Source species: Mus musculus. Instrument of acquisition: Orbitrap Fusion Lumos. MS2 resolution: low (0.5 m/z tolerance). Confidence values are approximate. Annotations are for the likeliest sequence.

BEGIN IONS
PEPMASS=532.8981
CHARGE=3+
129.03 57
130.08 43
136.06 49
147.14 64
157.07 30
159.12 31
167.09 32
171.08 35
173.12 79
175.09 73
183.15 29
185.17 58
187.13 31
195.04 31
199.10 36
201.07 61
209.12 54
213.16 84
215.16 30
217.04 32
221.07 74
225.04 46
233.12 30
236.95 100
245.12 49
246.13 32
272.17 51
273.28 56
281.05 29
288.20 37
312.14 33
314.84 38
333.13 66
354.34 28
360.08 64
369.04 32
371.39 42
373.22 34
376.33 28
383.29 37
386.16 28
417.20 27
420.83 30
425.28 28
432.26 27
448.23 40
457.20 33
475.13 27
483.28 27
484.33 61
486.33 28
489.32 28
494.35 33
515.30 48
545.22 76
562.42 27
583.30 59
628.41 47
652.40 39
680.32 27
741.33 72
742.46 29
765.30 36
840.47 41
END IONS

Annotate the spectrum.
y1 (175.09); y3 (333.13); y4 (448.23); y5 (545.22); b2 (201.07); y1-18 (157.07); b2-18 (183.15); a2 (173.12); a3 (288.20); a4 (417.20)

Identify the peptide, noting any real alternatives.
AEDEDVVLT(ph)PDGTR 0.99

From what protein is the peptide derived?
Partitioning defective 3 homolog (Pard3, Q99NH2), residues 571 to 584.

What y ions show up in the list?
y1, y3, y4 and y5.